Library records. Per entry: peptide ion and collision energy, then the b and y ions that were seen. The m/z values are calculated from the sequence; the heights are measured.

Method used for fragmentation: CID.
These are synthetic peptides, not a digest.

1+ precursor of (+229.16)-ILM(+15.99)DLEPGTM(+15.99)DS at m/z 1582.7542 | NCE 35
456.338 1 b2
603.374 2 b3
623.234 8 y6
718.401 20 b4
831.485 13 b5
960.527 100 b6
1057.580 2 b7
1114.602 2 b8
1215.649 7 b9
1240.507 2 y11
1362.685 6 b10
1477.712 25 b11

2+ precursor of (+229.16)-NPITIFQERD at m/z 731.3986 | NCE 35
290.146 10 y2
344.213 54 b1
419.188 2 y3
441.266 7 b2
547.247 6 y4
554.350 17 b3
559.796 3 y9²⁺
655.398 19 b4
664.880 68 b9²⁺
694.315 15 y5
768.482 24 b5
807.400 8 y6
908.447 22 y7
915.550 18 b6
1021.531 5 y8
1043.609 11 b7
1118.584 100 y9
1172.651 13 b8

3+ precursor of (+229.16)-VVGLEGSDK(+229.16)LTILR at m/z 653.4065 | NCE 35
288.203 4 y2
329.239 36 b1
401.287 4 y3
428.307 20 b2
587.871 7 y8²⁺
598.413 22 b4
615.419 9 y5
680.904 11 y10²⁺
727.455 53 b5
728.942 36 b10²⁺
737.446 9 y11²⁺
784.477 7 b6
815.490 100 y13²⁺
836.008 36 b12²⁺
871.509 4 b7
892.550 71 b13²⁺
972.677 7 y6
986.536 64 b8
1231.757 4 y9
1473.884 2 y11

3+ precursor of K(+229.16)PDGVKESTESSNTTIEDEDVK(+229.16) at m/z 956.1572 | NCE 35
360.210 2 y4²⁺
376.276 29 y1
455.318 1 b2
475.344 64 y2
570.345 5 b3
586.330 14 b9²⁺
589.311 3 y8²⁺
590.371 12 y3
627.366 2 b4
639.835 2 y9²⁺
650.851 22 b10²⁺
694.367 7 b11²⁺
696.856 4 y10²⁺
719.414 40 y4
726.435 5 b5
737.883 8 b12²⁺
740.372 4 y11²⁺
783.888 5 y12²⁺
794.904 47 b13²⁺
834.441 29 y5
845.428 23 b14²⁺
848.410 3 y13²⁺
854.530 5 b6
895.952 20 b15²⁺
898.934 11 y14²⁺
942.450 3 y15²⁺
963.483 17 y6
983.572 3 b7
1006.971 2 y16²⁺
1017.015 27 b17²⁺
1070.604 2 b8
1074.529 67 b18²⁺
1076.567 30 y7
1120.553 2 y18²⁺
1139.050 12 b19²⁺
1149.063 4 y19²⁺
1171.652 2 b9
1177.615 21 y8
1196.564 100 b20²⁺
1206.577 3 y20²⁺
1246.098 34 b21²⁺
1255.103 4 y21²⁺
1278.663 13 y9
1300.695 9 b10
1387.727 2 b11
1392.706 4 y10
1474.759 2 b12
1479.738 6 y11
1566.770 9 y12
1588.802 3 b13
1689.849 2 b14
1695.812 1 y13

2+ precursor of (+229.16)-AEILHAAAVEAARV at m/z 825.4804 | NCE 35
301.207 8 b1
416.262 16 y4
429.246 4 y9²⁺
430.250 46 b2
468.279 16 b7²⁺
503.798 18 b8²⁺
543.334 44 b3
545.304 8 y5
553.332 8 b9²⁺
617.853 18 b10²⁺
644.373 10 y6
653.372 18 b11²⁺
656.418 58 b4
688.890 8 b12²⁺
715.410 14 y7
766.941 40 b13²⁺
786.447 30 y8
793.477 100 b5
857.484 40 y9
864.514 20 b6
935.551 16 b7
994.543 68 y10
1006.588 14 b8
1105.657 10 b9
1107.627 44 y11
1220.711 24 y12
1234.699 12 b10
1305.736 2 b11
1349.754 12 y13
1376.774 2 b12

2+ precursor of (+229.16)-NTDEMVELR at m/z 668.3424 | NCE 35
288.203 57 y2
344.213 9 b1
417.246 5 y3
445.261 4 b2
446.216 3 y7²⁺
496.740 1 y8²⁺
516.314 7 y4
560.288 77 b3
647.354 62 y5
689.330 28 b4
776.397 63 y6
820.371 31 b5
891.424 11 y7
919.439 32 b6
992.472 14 y8
1048.482 100 b7
1161.566 20 b8

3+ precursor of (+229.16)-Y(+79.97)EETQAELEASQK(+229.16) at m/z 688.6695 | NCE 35
296.187 1 y3²⁺
331.705 7 y4²⁺
376.276 100 y1
396.227 2 y5²⁺
452.769 4 y6²⁺
473.200 8 b1
504.334 28 y2
517.290 6 y7²⁺
552.809 5 y8²⁺
591.366 38 y3
602.242 13 b2
616.838 9 y9²⁺
662.403 46 y4
667.362 98 y10²⁺
731.285 10 b3
731.883 8 y11²⁺
791.446 16 y5
796.404 5 y12²⁺
832.333 12 b4
904.530 10 y6
960.391 10 b5
1031.428 11 b6
1033.573 6 y7
1104.610 1 y8
1160.471 19 b7
1273.555 6 b8
1402.598 2 b9
1473.635 2 b10

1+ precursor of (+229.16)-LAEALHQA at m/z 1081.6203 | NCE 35
343.254 3 b1
355.172 2 y3
414.291 5 b2
539.294 3 y5
543.334 28 b3
614.371 49 b4
668.336 3 y6
727.455 94 b5
739.373 9 y7
864.514 70 b6
992.573 100 b7

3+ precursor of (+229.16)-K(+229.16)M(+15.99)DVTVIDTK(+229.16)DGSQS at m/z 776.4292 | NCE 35
425.727 89 y6²⁺
474.783 33 b4²⁺
493.189 33 y5
525.307 44 b5²⁺
533.764 11 y8²⁺
574.841 67 b6²⁺
587.428 22 b1
631.383 44 b7²⁺
688.897 100 b8²⁺
690.364 11 y11²⁺
734.464 22 b2
739.420 11 b9²⁺
739.899 33 y12²⁺
850.447 22 y6
918.049 44 b10²⁺
951.494 100 y7
975.563 11 b11²⁺
1047.590 22 b13²⁺
1049.607 22 b5
1066.521 67 y8
1179.605 44 y9
1278.674 11 y10
1379.722 11 y11
1478.790 33 y12

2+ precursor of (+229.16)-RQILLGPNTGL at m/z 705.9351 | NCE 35
290.171 3 y3
386.271 10 b1
404.214 1 y4
427.295 15 b5²⁺
455.805 6 b6²⁺
501.267 21 y5
504.332 11 b7²⁺
514.330 6 b2
558.288 38 y6
561.353 67 b8²⁺
611.877 73 b9²⁺
627.414 30 b3
640.388 100 b10²⁺
671.372 18 y7
740.498 40 b4
784.456 12 y8
853.582 89 b5
897.540 1 y9
910.604 31 b6
1025.599 2 y10
1121.699 7 b8

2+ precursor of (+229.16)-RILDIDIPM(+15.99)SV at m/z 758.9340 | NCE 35
352.154 1 y3
386.271 2 b1
449.206 23 y4
478.292 8 b6²⁺
499.355 2 b2
534.834 4 b7²⁺
562.291 15 y5
583.361 3 b8²⁺
612.439 3 b3
656.878 4 b9²⁺
677.317 1 y6
700.394 3 b10²⁺
727.466 100 b4
790.401 2 y7
840.550 4 b5
955.577 42 b6
1068.661 40 b7